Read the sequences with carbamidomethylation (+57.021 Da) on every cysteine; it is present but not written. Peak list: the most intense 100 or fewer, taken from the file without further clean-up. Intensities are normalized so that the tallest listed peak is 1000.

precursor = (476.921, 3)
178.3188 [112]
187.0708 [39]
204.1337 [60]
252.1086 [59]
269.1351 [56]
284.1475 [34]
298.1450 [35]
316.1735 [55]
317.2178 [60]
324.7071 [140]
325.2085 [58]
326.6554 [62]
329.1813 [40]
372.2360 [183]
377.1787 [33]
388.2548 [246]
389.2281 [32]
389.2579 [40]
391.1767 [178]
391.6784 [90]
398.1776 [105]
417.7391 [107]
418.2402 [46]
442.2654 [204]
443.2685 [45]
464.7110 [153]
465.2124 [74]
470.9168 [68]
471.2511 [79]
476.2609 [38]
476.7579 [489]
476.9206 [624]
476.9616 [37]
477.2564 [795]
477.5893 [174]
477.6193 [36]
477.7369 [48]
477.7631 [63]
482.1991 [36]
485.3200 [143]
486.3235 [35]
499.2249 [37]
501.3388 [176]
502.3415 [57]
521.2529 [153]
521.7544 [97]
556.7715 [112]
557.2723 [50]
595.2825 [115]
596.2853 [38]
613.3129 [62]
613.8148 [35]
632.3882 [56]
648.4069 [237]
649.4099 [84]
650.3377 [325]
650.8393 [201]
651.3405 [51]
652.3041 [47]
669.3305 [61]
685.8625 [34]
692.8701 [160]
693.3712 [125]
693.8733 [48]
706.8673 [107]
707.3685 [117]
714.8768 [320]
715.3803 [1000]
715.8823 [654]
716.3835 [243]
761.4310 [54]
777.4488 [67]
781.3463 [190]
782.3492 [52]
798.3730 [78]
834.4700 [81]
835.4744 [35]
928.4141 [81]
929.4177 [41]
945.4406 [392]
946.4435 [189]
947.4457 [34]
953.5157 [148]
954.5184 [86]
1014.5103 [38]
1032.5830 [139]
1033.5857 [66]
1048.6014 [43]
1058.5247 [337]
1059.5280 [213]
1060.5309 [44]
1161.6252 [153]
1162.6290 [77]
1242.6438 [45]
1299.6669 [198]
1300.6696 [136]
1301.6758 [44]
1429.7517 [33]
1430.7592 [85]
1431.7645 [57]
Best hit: NHETLGEFLALGK
Probability correct: 0.99
PTMs: none; Intensity explained: 68%; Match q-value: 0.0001; Stretches of unproven order: N1-H2
Ion assignments:
prec^3 iso1	477.2564
prec^3	476.9206
c_8	945.4406
c_9	1058.5247
c_12^2	650.3377
prec^2	714.8768
y_4	388.2548
y_6	648.4069
c_9 iso1	1059.5280
c_12^2 iso1	650.8393
c_12	1299.6669
b_7	781.3463
c_8 iso1	946.4435
z_4	372.2360
b_7^2	391.1767
y_5	501.3388
prec^3 iso2	477.5893
b_8^2	464.7110
z_11	1161.6252
b_9^2	521.2529
z_5	485.3200
y_6^2	324.7071
z_10	1032.5830
c_12 iso1	1300.6696
b_5	595.2825
b_10^2	556.7715
y_8^2	417.7391
c_3	398.1776
b_9^2 iso1	521.7544
b_7^2 iso1	391.6784
y_6 iso1	649.4099
b_8	928.4141
y_8	834.4700
prec-18^3 iso1	471.2511
c_7	798.3730
z_11+1	1162.6290
b_8^2 iso1	465.2124
prec-18^3	470.9168
y_7	777.4488
z_10+1	1033.5857
b_6^2	326.6554
b_11^2	613.3129
c_6	669.3305
y_2	204.1337
y_3	317.2178
b_2	252.1086
y_6^2 iso1	325.2085
y_5 iso1	502.3415
z_6	632.3882
c_2	269.1351
z_7	761.4310
b_7 iso1	782.3492
c_12^2 iso2	651.3405
b_10^2 iso1	557.2723
b_6	652.3041
y_8^2 iso1	418.2402
c_11	1242.6438
c_12 iso2	1301.6758
c_9 iso2	1060.5309
y_10	1048.6014
b_8 iso1	929.4177
y_4 iso1	389.2579
internal GE	187.0708
b_5 iso1	596.2853
c_4	499.2249
b_4	482.1991
b_11^2 iso1	613.8148
y_8 iso1	835.4744
b_5^2	298.1450
z_5 iso1	486.3235
c_8 iso2	947.4457
y_7^2	389.2281

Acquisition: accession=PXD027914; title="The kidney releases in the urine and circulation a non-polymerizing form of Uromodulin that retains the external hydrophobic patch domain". Sample conditions: organism: Homo sapiens; method: Orbitrap Fusion Lumos, trypsin digest, EThcD. Enzyme used for proteolysis: trypsin. The fragmentation method was EThcD.